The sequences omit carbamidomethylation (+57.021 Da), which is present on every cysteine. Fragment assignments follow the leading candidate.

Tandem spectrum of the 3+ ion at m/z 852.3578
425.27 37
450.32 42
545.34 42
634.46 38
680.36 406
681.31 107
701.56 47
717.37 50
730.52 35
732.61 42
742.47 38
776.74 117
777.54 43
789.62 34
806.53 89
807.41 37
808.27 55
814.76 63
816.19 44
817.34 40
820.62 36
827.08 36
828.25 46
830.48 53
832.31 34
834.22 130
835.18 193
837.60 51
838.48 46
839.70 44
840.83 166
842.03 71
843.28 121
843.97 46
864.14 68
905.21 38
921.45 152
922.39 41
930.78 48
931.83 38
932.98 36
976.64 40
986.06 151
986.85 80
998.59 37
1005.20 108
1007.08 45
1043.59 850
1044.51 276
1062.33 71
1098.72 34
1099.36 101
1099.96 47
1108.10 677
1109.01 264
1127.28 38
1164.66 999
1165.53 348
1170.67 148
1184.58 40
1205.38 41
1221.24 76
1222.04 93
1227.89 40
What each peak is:
634.46,y6
806.53,y13(2+)
921.45,y15(2+) +DD
986.06,y16(2+) +E
1043.59,y17(2+) +D
1108.10,y18(2+) +E
1164.66,y19(2+) +L
776.74,y19(3+)
1099.36,y18-H2O(2+) or y18-NH3(2+)
Peptide call: LNLEDEDDEYDEYYDNGSTKK 0.99
PTMs: none
Precursor error: +0.3 ppm
Bond coverage: 7 of 20
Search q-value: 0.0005

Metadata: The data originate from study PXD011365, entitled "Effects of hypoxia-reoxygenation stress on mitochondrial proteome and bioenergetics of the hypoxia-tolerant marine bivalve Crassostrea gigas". The sample is from Magallana gigas. Conditions of this sample: material: gill mitochondria; extract: phosphoprotein-enriched mitochondrial proteins. Cleaved with trypsin. The fragment scans are low resolution (about ±0.5 m/z).